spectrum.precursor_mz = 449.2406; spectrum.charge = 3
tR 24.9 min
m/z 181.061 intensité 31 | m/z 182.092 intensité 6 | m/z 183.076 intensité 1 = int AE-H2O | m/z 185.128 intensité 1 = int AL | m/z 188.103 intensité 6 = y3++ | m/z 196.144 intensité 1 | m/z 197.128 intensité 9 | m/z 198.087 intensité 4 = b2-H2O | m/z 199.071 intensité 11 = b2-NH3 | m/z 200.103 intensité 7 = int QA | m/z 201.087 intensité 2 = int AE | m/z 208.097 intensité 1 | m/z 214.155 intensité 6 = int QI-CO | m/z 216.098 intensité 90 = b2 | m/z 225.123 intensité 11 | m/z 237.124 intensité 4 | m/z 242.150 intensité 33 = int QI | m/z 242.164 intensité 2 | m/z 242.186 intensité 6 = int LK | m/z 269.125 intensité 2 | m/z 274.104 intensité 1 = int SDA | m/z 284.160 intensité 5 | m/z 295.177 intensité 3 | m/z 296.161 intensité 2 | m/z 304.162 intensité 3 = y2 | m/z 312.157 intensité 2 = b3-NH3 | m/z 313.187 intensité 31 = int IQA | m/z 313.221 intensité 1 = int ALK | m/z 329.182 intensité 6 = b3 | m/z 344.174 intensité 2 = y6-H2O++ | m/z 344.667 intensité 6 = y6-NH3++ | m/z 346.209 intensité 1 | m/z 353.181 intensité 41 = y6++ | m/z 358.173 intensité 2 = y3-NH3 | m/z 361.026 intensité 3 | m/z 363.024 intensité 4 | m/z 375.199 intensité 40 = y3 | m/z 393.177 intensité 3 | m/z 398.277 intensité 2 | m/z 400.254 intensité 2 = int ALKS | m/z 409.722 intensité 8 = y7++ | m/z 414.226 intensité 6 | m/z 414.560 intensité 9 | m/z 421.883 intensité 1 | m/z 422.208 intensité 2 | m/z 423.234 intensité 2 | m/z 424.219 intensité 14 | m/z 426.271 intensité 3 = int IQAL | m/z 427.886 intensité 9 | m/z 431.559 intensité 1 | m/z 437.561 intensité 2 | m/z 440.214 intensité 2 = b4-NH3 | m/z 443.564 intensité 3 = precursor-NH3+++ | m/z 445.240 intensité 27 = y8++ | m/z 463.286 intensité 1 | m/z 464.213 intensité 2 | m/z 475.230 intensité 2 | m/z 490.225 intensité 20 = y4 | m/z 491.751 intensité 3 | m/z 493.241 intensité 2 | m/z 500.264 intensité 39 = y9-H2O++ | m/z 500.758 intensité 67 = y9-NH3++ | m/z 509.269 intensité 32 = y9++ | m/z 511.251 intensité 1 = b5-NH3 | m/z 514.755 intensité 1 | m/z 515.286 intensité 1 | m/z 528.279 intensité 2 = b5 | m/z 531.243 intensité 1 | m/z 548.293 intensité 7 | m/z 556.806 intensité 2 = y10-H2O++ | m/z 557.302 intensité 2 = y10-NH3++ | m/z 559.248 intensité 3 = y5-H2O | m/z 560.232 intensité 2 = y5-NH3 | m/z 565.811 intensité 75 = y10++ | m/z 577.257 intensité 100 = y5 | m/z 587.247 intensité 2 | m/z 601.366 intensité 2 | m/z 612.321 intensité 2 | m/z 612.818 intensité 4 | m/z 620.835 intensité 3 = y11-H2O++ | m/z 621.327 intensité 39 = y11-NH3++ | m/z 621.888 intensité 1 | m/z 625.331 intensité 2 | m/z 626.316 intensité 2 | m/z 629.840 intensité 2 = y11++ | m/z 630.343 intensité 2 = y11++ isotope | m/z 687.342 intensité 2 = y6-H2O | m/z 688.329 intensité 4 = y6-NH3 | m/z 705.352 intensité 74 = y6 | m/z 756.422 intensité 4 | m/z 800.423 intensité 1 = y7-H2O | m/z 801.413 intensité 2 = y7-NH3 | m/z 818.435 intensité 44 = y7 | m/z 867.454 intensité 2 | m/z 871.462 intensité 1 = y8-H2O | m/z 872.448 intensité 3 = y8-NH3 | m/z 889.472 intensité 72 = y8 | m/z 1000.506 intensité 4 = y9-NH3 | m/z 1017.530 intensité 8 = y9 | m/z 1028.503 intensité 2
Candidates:
1. SQIQALKSDAER (prob. 0.99)
Elemental formula: C55H96N18O21
Intensity explained: 84%
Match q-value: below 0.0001
Taxon: Chaetomium thermophilum
Observed mass: 1344.700 Da
Residues the ladder does not order: E11-R12

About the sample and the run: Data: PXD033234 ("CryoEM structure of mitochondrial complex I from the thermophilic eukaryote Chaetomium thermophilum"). Organism of origin: Thermochaetoides thermophila. Experimental condition: material: purified mitochondrial complex I. Proteins were cut into peptides with trypsin. Measured on Orbitrap Fusion Lumos (HCD).